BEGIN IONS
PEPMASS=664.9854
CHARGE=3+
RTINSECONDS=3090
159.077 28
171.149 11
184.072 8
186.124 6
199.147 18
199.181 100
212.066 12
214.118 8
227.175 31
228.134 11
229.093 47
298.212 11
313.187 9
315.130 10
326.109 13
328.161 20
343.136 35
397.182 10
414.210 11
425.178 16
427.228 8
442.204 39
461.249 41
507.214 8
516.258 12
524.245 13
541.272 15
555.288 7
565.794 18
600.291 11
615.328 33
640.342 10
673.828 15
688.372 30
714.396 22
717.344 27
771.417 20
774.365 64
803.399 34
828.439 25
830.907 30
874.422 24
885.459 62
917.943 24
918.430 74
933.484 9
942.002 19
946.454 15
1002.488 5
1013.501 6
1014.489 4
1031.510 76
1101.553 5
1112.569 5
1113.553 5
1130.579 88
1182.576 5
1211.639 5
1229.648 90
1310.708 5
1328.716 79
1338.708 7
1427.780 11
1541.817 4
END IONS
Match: TGSSLNSFYDQREYIGR
Posterior probability: 99%
PTMs: none
Calculated monoisotopic mass: 1991.9337 Da
Species: Mus musculus
Order not shown by the fragments: Y9-D10, Q11-R17
Annotation: 461.249: y7++, 600.291: y9++, 673.828: y10++, 717.344: y11++, 774.365: y12++, 830.907: y13++, 874.422: y14++, 917.943: y15++, 946.454: y16++, 159.077: b2+, 315.130: b4-H2O+

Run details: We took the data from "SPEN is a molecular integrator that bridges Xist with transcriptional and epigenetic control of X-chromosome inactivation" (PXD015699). In terms of species, the sample is from Mus musculus. The sample: material: nuclear extract; extract: GFP-trap immunoprecipitate. Proteolysis was carried out with trypsin. Fragmentation: HCD; instrument: Q Exactive HF-X.